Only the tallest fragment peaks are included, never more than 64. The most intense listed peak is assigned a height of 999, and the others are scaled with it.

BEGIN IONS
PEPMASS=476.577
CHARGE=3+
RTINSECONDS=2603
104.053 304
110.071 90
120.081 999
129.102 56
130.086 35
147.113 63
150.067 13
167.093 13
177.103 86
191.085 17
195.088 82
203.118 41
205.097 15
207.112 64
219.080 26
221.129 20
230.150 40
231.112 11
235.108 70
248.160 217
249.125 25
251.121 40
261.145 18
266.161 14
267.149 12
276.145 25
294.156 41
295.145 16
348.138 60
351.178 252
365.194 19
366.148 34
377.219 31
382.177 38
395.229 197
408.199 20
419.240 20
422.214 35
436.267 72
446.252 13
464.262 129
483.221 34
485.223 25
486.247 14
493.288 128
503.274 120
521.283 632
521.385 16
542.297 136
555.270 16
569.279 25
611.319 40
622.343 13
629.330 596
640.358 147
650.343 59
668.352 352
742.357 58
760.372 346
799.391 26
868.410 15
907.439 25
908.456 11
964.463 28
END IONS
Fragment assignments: 104.053 [imm(M)] | 110.071 [imm(H)] | 120.081 [imm(F)] | 129.102 [y(1)-H2O] | 130.086 [y(1)-NH3] | 147.113 [y(1)] | 167.093 [a(2)] | 177.103 [internal-GF-CO] | 191.085 [internal-MS-CO] | 195.088 [b(2)] | 205.097 [internal-GF] | 207.112 [internal-SF-CO] | 219.080 [internal-MS] | 221.129 [internal-FT-CO] | 230.150 [y(2)-H2O] | 231.112 [internal-FT-H2O] | 235.108 [internal-SF] | 248.160 [y(2)] | 249.125 [internal-FT] | 261.145 [b(6)++] | 266.161 [a(3)] | 267.149 [internal-FF-CO] | 276.145 [b(3)-H2O] | 294.156 [b(3)] | 295.145 [internal-FF] | 348.138 [internal-FMS-H2O] | 351.178 [b(4)] | 366.148 [internal-FMS] | 377.219 [y(3)-H2O] | 382.177 [internal-SFF] | 395.229 [y(3)] | 436.267 [a(5)] | 446.252 [b(5)-H2O] | 464.262 [b(5)] | 483.221 [internal-SFFT] | 493.288 [a(6)] | 503.274 [b(6)-H2O] | 521.283 [b(6)] | 542.297 [y(4)] | 611.319 [y(5)-H2O] | 629.330 [y(5)] | 640.358 [a(7)] | 650.343 [b(7)-H2O] | 668.352 [b(7)] | 742.357 [y(6)-H2O] | 760.372 [y(6)] | 799.391 [b(8)] | 868.410 [b(9)-H2O] | 907.439 [y(7)] | 964.463 [y(8)]
Sequence: HGVGLGFMSFFTK
Reliability: 99%
Other possibilities: n/a
Share of listed intensity explained: 95%
Cleavages seen: 11 of 12
Species: Cellulophaga lytica
Observed mass: 1426.709 Da
Residues the ladder does not order: H1-G2

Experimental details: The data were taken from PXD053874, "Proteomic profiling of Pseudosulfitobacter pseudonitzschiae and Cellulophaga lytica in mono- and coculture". Organisms in this study: Cellulophaga lytica and Pseudosulfitobacter pseudonitzschiae. The sample: material: cells from agar colonies; medium: RMAR agar (1.2% agar). Digested with trypsin. Instrument used: Orbitrap Exploris 480. Fragmentation used: HCD.